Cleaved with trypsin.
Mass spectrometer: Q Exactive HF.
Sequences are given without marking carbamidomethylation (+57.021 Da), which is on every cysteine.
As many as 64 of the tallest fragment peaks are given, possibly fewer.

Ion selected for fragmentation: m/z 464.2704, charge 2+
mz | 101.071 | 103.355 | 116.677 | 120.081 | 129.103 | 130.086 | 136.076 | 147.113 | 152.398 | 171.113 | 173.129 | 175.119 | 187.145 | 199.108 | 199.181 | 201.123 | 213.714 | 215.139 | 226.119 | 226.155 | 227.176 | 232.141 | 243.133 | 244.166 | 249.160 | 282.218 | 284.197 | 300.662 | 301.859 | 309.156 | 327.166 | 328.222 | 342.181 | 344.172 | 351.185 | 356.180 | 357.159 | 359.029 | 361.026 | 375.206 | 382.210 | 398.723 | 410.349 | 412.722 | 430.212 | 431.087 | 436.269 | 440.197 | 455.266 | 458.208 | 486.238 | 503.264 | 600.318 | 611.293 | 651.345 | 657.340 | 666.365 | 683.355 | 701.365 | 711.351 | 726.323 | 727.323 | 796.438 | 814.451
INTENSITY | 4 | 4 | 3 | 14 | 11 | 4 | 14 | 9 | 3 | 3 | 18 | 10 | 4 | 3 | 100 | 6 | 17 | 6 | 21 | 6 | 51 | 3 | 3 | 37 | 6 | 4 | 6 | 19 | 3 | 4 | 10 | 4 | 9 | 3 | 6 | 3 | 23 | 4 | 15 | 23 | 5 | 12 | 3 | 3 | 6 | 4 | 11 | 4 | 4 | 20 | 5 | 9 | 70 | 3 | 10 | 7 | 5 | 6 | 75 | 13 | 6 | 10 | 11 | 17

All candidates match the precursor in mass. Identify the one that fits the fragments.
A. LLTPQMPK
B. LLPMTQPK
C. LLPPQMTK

A = LLTPQMPK.

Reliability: near certain
Ions assigned: y1 147.113, y2 244.166, y3 375.206, y4 503.264, y5 600.318, y5^2+ 300.662, y6 701.365, y6^2+ 351.185, y7 814.451, b2 227.176, b3 328.222, y1-H2O 129.103, y1-NH3 130.086, y2-H2O 226.155, y4-NH3 486.238, y6-H2O 683.355, y6-H2O^2+ 342.181, y7-H2O 796.438, y7-H2O^2+ 398.723, b6-H2O 666.365, a2 199.181, p-H2O^2+ 455.266, internal TP-CO 171.113, internal LT-CO 187.145, internal TP 199.108, internal LT 215.139, internal PQ 226.119, internal TPQ-H2O 309.156, internal TPQ 327.166, internal PQM 357.159, internal TPQM 458.208, imm. Q 101.071